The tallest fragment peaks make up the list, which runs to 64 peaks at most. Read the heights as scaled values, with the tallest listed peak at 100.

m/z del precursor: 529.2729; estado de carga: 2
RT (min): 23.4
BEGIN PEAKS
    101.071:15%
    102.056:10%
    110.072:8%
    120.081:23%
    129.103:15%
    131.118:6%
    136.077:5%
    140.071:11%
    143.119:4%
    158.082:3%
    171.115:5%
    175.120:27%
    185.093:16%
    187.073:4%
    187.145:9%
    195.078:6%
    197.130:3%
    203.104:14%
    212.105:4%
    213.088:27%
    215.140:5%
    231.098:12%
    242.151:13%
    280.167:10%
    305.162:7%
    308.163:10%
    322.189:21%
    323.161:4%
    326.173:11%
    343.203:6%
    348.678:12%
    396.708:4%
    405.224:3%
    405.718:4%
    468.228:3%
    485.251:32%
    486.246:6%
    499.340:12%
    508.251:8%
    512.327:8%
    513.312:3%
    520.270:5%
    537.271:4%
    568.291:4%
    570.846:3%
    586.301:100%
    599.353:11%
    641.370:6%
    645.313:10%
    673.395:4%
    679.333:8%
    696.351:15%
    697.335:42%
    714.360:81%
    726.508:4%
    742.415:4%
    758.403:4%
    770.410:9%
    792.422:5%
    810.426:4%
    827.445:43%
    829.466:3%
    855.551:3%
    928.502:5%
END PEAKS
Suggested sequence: ETLQTYFR
Estimated probability: 0.99
Elemental formula: C48H72N12O15
Monoisotopic mass: 1056.5240 Da
Error: +6.8 ppm
Intensity explained: 70%
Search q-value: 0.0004
Source protein: Homeodomain-like (DEACI_4029, A0A8S0XD72)
Residues: 177-184
Precursor neutral mass: 1056.531 Da
Assigned peaks:
101.07 → imm Q
102.06 → a1
120.08 → imm F
136.08 → imm Y
175.12 → y1
187.15 → internal TL-CO
197.13 → internal TL-H2O
203.10 → a2
213.09 → b2-H2O
215.14 → internal TL
231.10 → b2
242.15 → internal LQ
305.16 → y2-NH3
322.19 → y2
326.17 → b3-H2O
348.68 → y5-H2O++
405.22 → y6-H2O++
468.23 → y3-NH3
485.25 → y3
520.27 → p-H2O++
568.29 → y4-H2O
586.30 → y4
696.35 → y5-H2O
697.34 → y5-NH3
714.36 → y5
810.43 → y6-NH3
827.45 → y6
928.50 → y7
Looks chimeric with: LRLEEEFGGEVEKVPVKR (4+), giving y4 499.34, b5 641.37, b6 770.41, y7 855.55

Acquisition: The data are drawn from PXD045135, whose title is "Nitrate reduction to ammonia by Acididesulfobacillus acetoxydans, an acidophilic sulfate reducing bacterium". The sample was taken from Acididesulfobacillus acetoxydans. Sample details: strain: DSM 29876; material: cells; medium: anoxic basal medium with glycerol and yeast extract; time: mid-exponential phase; treatment: nitrate as electron acceptor (20 mM nitrate). The peptides come from proteins digested with trypsin. Setup: Orbitrap Exploris 480, HCD.